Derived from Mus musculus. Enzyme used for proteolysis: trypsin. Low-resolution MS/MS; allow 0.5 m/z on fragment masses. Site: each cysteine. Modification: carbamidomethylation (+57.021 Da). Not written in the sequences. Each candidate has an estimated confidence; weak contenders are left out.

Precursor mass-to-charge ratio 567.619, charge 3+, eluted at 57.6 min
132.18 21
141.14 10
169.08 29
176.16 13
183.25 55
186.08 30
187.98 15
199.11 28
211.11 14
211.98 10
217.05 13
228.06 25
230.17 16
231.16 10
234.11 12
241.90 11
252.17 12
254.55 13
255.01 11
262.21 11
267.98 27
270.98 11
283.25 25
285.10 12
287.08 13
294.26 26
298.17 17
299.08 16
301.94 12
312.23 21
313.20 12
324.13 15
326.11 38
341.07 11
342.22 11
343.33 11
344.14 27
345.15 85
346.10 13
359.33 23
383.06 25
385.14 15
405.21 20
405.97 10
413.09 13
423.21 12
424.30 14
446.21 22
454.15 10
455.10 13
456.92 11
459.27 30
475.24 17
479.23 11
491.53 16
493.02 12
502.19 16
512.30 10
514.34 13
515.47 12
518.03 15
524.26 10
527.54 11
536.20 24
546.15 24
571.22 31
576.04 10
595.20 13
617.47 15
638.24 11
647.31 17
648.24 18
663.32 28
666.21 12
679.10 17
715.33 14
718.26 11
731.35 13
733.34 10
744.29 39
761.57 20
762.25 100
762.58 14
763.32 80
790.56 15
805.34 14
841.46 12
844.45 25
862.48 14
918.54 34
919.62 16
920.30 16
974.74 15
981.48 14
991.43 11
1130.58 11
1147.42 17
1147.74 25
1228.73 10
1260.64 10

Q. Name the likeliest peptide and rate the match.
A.
1. ANGTPITQGVDTSNPTK (confidence 99%)

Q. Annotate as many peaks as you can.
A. 169.08 b2-NH3; 186.08 b2; 230.17 y2-H2O or y4^2; 326.11 b4-H2O; 344.14 b4; 345.15 y3; 459.27 y4; 546.15 y5; 647.31 y6; 679.10 b14^2 or y13^2; 762.25 y7; 918.54 y9; 919.62 y9 isotope; 1147.42 y11; 1260.64 y12

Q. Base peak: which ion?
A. You are looking at y7 at m/z 762.25, which corresponds to the last 7 residues (DTSNPTK), charge 1+.

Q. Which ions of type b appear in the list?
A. b2 and b4.

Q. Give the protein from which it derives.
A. Ig lambda-2 chain C region (Iglc2, P01844), residues 43 to 59; number of other genes with the same peptide: 1.